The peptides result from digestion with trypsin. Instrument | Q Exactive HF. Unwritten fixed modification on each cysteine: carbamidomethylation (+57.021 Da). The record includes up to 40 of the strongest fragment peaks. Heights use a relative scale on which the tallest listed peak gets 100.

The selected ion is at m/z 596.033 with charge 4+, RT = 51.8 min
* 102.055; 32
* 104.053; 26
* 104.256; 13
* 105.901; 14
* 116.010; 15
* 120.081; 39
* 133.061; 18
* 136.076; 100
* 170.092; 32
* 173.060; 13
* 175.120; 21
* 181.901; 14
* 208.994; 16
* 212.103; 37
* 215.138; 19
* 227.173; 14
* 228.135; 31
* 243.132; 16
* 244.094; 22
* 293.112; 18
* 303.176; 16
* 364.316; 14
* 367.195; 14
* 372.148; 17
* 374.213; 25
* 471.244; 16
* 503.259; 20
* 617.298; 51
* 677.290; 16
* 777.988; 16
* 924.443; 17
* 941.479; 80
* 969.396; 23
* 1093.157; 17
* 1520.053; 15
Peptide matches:
  DQQSAFYEILNMPNLNEAQR: 0.99
PTMs: none
Chemical formula: C102H157N29O35S
Intensity explained: 76%
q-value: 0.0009
Order taken from the database: D1-Q2, S4-F6, Y7-E8, I9-M12, P13-L15
Annotation: 102.055: imm(E), 104.053: imm(M), 120.081: imm(F), 136.076: imm(Y), 175.120: y1, 212.103: internal PN, 215.138: internal EI-CO, 227.173: internal IL, 228.135: internal LN, 243.132: internal EI, 244.094: b2, 293.112: internal YE, 303.176: y2, 372.148: b3, 374.213: y3, 471.244: y8^2+, 503.259: y4, 617.298: y5, 677.290: b6, 924.443: y8-NH3, 941.479: y8, 969.396: b8